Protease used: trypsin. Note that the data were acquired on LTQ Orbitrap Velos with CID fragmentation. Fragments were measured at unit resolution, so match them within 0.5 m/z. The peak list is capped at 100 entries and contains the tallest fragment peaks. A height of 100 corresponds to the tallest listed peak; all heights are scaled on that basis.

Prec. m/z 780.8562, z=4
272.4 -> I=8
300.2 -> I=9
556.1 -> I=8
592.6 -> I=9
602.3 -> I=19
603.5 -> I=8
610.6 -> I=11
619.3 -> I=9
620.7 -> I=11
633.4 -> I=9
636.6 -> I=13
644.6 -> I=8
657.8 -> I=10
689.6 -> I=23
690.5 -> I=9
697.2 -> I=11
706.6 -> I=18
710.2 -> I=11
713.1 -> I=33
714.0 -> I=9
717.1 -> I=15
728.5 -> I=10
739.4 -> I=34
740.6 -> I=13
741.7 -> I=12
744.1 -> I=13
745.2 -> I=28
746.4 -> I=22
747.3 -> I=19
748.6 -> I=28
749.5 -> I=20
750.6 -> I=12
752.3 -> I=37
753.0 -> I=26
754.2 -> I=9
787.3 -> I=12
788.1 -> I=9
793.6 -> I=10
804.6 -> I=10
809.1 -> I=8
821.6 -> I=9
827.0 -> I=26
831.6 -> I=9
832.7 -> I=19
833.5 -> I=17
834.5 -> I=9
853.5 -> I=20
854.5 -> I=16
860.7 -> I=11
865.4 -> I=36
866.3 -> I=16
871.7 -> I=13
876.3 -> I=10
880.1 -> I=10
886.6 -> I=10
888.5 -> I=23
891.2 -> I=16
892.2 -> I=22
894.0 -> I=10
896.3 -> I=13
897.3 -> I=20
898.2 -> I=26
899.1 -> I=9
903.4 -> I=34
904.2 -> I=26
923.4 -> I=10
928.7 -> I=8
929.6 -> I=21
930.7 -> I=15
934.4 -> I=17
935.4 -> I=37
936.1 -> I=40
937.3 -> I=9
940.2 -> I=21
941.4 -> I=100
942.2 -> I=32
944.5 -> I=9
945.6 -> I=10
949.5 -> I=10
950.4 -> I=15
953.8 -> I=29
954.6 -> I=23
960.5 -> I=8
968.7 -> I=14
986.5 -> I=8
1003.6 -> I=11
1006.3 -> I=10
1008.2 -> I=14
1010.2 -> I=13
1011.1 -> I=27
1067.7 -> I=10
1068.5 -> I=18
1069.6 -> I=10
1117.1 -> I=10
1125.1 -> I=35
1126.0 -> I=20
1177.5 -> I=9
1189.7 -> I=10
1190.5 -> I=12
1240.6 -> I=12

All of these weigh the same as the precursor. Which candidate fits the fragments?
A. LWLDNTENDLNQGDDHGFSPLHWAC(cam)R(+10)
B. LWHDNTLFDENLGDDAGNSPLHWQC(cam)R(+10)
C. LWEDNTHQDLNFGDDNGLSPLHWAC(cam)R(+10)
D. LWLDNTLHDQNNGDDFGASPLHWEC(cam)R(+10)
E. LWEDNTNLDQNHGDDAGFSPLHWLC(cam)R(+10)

Pick A, LWLDNTENDLNQGDDHGFSPLHWAC(cam)R(+10). b and y ions with a match: 26 for A, 11 for B, 15 for C, 11 for D and 15 for E.

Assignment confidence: high
Matched peaks: {"y4": 602.3, "y5": 739.4, "y7": 949.5, "y10": 1240.6, "y13²⁺": 804.6, "y19²⁺": 1125.1, "y20²⁺": 1189.7, "y22³⁺": 865.4, "y23³⁺": 903.4, "b2": 300.2, "b8": 986.5, "b17-H2O²⁺": 960.5, "b16²⁺ or y24³⁺": 941.4, "y4+i": 603.5, "y5+i": 740.6}